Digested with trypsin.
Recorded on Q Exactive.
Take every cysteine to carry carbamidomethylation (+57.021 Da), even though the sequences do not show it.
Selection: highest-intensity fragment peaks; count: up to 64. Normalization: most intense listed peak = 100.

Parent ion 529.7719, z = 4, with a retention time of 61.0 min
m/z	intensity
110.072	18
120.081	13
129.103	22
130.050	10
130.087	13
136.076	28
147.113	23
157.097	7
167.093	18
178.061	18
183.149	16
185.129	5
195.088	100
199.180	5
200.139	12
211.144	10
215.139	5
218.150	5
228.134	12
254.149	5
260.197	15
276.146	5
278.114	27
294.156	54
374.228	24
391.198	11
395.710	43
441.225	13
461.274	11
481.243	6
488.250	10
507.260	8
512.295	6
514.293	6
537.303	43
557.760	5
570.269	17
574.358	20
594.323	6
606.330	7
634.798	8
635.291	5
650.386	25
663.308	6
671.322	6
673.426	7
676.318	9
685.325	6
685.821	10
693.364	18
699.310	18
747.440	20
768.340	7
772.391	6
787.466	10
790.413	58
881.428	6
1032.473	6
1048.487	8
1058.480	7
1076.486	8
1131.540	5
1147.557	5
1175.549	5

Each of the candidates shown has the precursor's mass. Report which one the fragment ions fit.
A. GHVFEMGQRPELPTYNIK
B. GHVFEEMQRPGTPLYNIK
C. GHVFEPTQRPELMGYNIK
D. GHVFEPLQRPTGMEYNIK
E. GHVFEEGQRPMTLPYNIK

B, GHVFEEMQRPGTPLYNIK.

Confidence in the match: 99%
Assignments:
mz,ion
147.113,y1+ +K
260.197,y2+ +I
537.303,y4+ +YN
650.386,y5+ +L
747.440,y6+ +P
374.228,y6++
195.088,b2+ +GH
294.156,b3+ +V
441.225,b4+ +F
570.269,b5+ +E
699.310,b6+ +E
557.760,b9++ +MQR
634.798,b11++ +PG
685.325,b12++ +T
129.103,y1-H2O+
130.087,y1-NH3+
276.146,b3-H2O+
676.318,b12-H2O++
167.093,a2+
183.149,internal PL-CO
200.139,internal NI-CO
211.144,internal PL
228.134,internal NI
278.114,internal YN
391.198,internal LYN
488.250,internal PLYN
110.072,imm. H
120.081,imm. F
136.076,imm. Y
Apparently also in the isolation window: GTLNVLGSVAK (2+, m/z 529.81): y2+ 218.150, y5+ 461.274, y6+ 574.358, y7+ 673.426, y8+ 787.466